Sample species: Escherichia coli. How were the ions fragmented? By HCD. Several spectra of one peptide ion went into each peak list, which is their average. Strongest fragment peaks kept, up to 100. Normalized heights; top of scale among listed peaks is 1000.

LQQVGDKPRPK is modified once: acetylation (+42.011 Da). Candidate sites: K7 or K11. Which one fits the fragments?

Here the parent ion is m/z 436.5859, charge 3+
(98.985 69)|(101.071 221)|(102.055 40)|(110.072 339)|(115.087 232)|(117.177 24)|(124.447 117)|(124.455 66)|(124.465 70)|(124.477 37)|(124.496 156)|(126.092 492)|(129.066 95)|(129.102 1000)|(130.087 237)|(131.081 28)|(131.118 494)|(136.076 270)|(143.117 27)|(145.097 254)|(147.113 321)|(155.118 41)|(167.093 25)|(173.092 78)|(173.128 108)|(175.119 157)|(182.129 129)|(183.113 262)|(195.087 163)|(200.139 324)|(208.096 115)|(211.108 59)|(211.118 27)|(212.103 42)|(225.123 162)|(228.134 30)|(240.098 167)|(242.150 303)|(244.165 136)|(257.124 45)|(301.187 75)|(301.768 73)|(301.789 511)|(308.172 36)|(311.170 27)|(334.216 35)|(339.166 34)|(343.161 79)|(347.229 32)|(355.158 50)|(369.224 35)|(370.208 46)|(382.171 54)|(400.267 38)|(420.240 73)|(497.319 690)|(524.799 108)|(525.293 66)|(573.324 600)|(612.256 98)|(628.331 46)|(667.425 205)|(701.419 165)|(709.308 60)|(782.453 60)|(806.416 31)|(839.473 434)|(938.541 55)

Agreement with y1 at 147.113, y2 at 244.165 and y4 at 497.319 is found for K7 but not for K11. The modification is on K7: LQQVGDK[Acetyl]PRPK.

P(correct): 0.99
What each peak is: imm Q = 101.071 | imm K(ac)-NH3 = 126.092 | y1-H2O = 129.102 | y1-NH3 = 130.087 | imm K(ac) = 143.117 | y1 = 147.113 | b2-NH3 = 225.123 | b2 = 242.150 | y2 = 244.165 | y5^2+ = 334.216 | int GDK[Acetyl] = 343.161 | b3 = 370.208 | y3 = 400.267 | y7^2+ = 420.240 | y4 = 497.319 | y9-H2O^2+ = 524.799 | y9-NH3^2+ = 525.293 | y5 = 667.425 | y6 = 782.453 | y7 = 839.473 | y8 = 938.541